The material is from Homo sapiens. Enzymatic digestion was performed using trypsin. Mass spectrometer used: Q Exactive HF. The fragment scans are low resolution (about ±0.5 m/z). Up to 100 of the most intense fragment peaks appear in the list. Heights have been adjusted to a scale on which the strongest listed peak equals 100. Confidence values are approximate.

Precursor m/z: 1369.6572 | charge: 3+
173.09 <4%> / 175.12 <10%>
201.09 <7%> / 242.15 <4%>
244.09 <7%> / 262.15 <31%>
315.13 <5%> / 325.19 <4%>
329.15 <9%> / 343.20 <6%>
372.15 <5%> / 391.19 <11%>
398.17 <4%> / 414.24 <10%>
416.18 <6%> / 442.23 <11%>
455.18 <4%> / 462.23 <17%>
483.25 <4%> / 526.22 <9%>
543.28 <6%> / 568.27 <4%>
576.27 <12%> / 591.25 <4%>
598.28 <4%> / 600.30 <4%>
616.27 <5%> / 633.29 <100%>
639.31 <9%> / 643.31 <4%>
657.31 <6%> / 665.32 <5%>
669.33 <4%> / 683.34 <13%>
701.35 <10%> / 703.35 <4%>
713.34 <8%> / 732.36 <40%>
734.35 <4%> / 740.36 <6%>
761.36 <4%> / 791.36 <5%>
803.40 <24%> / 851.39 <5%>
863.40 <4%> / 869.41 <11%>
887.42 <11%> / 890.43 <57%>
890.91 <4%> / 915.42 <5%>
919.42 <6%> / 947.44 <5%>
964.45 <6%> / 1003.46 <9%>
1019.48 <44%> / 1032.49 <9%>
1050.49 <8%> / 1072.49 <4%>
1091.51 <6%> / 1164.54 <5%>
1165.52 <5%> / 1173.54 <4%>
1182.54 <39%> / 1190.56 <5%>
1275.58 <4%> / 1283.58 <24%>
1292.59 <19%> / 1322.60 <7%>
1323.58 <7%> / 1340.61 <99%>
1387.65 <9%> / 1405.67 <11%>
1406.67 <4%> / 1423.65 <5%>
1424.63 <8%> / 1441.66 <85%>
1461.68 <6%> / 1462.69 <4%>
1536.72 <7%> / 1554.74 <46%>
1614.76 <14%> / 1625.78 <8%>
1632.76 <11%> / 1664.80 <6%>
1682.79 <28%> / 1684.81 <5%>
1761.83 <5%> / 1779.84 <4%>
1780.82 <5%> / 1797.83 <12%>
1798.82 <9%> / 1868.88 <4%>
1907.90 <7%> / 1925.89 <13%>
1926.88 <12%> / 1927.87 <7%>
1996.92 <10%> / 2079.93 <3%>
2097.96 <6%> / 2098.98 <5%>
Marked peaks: -
Proposed sequence: none found